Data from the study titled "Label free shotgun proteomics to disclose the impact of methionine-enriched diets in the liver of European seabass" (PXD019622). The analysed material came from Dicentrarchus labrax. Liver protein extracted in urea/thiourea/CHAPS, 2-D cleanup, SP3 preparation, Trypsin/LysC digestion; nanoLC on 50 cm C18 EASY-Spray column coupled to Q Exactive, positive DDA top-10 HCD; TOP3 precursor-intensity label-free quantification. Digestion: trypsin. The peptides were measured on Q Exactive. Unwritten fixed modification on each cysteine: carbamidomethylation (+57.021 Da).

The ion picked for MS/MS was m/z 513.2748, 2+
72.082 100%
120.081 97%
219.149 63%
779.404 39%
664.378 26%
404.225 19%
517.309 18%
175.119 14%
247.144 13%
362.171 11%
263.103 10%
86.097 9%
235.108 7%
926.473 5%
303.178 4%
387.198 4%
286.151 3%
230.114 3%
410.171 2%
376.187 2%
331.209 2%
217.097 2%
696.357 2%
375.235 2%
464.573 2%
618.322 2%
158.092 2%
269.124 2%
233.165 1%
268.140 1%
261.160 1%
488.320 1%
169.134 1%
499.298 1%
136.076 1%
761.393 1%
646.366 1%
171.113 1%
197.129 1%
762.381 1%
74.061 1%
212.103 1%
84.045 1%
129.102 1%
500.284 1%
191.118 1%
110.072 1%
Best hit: VFDFLTQR
Reliability: 99%
Mods: none
Formula: C48H72N12O13
Calculated mass: 1024.5342 Da
Bond coverage: 7 of 7
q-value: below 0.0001
Protein: Uncharacterized protein (zgc:154075, A0A8P4G6Q0)
Protein's organism: Dicentrarchus labrax
Neutral mass: 1024.535 Da
Residues the ladder does not order: none
Peak identities: 72.082 [immonium V]; 74.061 [immonium T]; 84.045 [immonium Q-NH3]; 86.097 [immonium L/I]; 120.081 [immonium F]; 158.092 [y1-NH3]; 175.119 [y1]; 212.103 [internal-TQ-H2O]; 219.149 [a2]; 230.114 [internal-TQ]; 233.165 [internal-FL-CO]; 235.108 [internal-FD-CO]; 247.144 [b2]; 261.160 [internal-FL]; 263.103 [internal-FD]; 286.151 [y2-NH3]; 303.178 [y2]; 362.171 [b3]; 376.187 [internal-DFL]; 387.198 [y3-NH3]; 404.225 [y3]; 410.171 [internal-FDF]; 499.298 [y4-H2O]; 500.284 [y4-NH3]; 517.309 [y4]; 646.366 [y5-H2O]; 664.378 [y5]; 761.393 [y6-H2O]; 762.381 [y6-NH3]; 779.404 [y6]; 926.473 [y7]